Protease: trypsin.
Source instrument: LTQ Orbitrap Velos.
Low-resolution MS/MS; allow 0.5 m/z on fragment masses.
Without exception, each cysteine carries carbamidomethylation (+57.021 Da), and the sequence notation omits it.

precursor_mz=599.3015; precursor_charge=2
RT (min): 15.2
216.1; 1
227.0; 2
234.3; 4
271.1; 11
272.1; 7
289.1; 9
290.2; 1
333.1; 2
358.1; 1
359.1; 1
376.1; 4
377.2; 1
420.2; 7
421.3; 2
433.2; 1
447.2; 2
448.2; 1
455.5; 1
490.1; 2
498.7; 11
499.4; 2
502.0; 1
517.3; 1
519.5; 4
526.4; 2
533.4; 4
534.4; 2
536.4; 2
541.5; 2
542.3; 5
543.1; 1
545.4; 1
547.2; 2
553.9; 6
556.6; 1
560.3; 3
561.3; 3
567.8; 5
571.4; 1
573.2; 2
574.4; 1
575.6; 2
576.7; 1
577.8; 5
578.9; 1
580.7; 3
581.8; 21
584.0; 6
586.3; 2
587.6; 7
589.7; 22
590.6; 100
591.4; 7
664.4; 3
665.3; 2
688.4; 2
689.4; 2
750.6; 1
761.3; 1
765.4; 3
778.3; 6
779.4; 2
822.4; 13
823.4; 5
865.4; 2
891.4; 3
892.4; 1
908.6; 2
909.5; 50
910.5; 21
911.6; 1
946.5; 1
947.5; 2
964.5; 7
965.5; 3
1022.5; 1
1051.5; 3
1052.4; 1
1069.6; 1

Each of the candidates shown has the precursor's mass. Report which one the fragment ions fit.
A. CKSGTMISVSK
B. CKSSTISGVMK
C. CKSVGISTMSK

A. Ion types: b and y; matched: 20 for A, 9 for B and 10 for C.

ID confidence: near certain, 99%
Explained peaks: y2 at 234.3, b2-18 at 271.1, b2 at 289.1, b3 at 376.1, b3 isotope at 377.2, y4 at 420.2, y4 isotope at 421.3, y10^2 at 519.5, y5 at 533.4, precursor-18^2 at 590.6, y6 at 664.4, b6 at 665.3, y7 at 765.4, b7 at 778.3, b7 isotope at 779.4, y8 at 822.4, y8 isotope at 823.4, y9-18 at 891.4, y9 at 909.5, y9 isotope at 910.5, b9 at 964.5, b9 isotope at 965.5, b10 at 1051.5, b10 isotope at 1052.4